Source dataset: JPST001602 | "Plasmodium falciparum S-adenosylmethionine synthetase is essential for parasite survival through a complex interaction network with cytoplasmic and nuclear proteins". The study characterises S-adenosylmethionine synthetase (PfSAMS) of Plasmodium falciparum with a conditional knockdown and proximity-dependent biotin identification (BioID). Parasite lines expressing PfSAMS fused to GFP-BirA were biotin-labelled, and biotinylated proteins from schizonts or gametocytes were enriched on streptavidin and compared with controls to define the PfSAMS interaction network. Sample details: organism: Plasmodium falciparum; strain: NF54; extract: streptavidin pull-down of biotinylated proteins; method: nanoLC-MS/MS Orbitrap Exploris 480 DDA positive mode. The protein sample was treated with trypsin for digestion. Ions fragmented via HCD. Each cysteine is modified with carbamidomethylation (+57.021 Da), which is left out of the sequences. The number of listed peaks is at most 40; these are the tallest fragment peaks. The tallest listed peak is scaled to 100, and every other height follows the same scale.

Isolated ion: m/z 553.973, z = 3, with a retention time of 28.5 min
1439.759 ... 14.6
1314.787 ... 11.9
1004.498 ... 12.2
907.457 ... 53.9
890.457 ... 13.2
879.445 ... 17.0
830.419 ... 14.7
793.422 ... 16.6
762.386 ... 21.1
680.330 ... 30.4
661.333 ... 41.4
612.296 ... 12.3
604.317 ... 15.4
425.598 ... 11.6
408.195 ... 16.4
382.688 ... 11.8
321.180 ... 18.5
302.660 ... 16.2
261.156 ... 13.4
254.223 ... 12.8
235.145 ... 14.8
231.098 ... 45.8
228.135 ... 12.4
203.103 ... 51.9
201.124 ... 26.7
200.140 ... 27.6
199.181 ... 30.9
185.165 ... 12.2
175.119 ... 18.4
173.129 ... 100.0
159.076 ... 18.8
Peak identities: 408.195 -> y3+ +CTK, 604.317 -> y5+ +PV, 302.660 -> y5++, 661.333 -> y6+ +G, 762.386 -> y7+ +T, 1004.498 -> y9+ +EL, 231.098 -> b2+ +TE, 203.103 -> a2+
Best hit: TELAKLELTGPVCTK - 90%
PTMs: only the fixed ones
Bonds covered: 6 of 14
Precursor neutral mass: 1658.897 Da
Stretches of unproven order: T1-E2, L3-L6, E7-L8, P11-V12, C13-K15